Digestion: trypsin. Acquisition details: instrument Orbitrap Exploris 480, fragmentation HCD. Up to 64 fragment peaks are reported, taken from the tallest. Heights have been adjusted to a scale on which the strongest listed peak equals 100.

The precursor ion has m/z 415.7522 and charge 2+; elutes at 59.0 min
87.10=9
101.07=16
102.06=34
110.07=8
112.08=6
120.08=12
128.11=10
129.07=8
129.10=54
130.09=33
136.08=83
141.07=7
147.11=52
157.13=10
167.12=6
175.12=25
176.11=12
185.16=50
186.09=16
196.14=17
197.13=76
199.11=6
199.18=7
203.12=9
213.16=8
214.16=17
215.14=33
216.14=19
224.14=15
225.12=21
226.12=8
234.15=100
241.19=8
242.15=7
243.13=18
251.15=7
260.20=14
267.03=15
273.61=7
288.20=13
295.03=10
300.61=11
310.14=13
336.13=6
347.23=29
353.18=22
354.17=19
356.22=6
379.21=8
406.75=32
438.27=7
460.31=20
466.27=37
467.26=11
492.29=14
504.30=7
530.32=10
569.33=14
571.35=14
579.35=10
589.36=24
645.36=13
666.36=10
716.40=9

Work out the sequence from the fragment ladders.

Precursor: m/z 415.7522; charge: 2+; neutral mass: 829.490 Da.

Starting from water plus a proton (19.018), the y series reads from the C-terminus:
y1 147.11: +128.09 = K
y2 234.15: +87.04 = S
y3 347.23: +113.08 = L/I
y4 460.31: +113.08 = L/I
y5 589.36: +129.05 = E
Taking the last y ion from MH+ leaves 241.14 = a gap that could be L/I + Q

So far the sequence reads [gap 241.14]ELLSK, with masses in place of the unread parts. Mass does not tell L from I, so L stands for either.

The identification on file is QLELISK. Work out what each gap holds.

241.14: QL, 241.143 by calculation
Calculated mass 829.491 Da; observed 829.490 Da.

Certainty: 99%
Peak identities:
101.07  a1
102.06  imm E
129.10  y1-H2O
130.09  y1-NH3
147.11  y1
214.16  a2
216.14  y2-H2O
224.14  b2-H2O
225.12  b2-NH3
234.15  y2
242.15  b2
347.23  y3
353.18  b3-H2O
354.17  b3-NH3
356.22  int(LEL)
406.75  precursor-H2O^2
460.31  y4
466.27  b4-H2O
571.35  y5-H2O
579.35  b5-H2O
589.36  y5